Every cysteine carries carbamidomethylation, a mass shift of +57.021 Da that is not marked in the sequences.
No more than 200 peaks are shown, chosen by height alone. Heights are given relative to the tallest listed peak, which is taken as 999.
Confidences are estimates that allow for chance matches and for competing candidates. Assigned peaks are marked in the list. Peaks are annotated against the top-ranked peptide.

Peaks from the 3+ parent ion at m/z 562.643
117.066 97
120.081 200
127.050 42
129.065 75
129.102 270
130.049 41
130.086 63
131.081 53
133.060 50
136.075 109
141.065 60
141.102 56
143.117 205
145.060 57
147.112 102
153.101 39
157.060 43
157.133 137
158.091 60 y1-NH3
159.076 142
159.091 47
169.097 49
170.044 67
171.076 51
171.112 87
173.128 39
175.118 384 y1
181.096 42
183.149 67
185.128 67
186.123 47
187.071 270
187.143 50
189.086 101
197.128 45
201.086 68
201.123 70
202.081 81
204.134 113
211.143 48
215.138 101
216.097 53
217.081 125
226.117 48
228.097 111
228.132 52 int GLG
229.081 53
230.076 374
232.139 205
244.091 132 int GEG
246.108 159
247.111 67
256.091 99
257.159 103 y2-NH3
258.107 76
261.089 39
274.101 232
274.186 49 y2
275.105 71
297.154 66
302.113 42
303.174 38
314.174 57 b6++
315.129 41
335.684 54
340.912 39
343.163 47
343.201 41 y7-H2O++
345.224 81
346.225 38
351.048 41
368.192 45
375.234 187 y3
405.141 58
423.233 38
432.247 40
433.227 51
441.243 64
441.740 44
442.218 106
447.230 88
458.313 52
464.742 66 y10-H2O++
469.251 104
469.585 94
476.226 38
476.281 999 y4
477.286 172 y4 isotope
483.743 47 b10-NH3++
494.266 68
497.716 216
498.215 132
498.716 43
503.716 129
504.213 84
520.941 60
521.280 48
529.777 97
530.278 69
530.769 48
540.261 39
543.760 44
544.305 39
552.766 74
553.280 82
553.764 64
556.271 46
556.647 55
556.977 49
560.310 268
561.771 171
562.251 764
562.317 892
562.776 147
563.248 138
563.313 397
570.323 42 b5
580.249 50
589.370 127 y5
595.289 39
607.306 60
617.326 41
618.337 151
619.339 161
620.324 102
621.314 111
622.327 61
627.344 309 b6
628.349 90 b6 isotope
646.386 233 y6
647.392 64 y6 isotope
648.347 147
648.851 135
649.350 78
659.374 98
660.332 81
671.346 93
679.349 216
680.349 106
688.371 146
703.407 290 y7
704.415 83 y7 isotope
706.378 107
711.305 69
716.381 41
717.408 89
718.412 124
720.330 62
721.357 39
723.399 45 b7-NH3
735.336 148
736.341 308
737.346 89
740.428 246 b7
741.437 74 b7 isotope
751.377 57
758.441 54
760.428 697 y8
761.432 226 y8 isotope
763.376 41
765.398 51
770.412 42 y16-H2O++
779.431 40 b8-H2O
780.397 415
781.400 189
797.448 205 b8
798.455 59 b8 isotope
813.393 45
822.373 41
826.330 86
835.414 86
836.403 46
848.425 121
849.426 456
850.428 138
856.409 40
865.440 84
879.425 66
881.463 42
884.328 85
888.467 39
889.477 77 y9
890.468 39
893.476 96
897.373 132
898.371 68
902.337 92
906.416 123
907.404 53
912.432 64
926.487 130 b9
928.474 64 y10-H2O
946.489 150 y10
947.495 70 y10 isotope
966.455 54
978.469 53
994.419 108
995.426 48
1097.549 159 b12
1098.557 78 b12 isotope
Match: KLEQAGLGEGGGITTVR
Confidence: 99%
Chemical formula: C71H124N22O25
Monoisotopic mass: 1684.9108 Da
Bonds covered: 12 of 16

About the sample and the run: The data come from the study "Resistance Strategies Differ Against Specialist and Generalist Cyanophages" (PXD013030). Experimental condition: organism: Synechococcus; treatment: cyanophage infection. The protease here was trypsin. MS/MS on Q Exactive, fragmentation by HCD.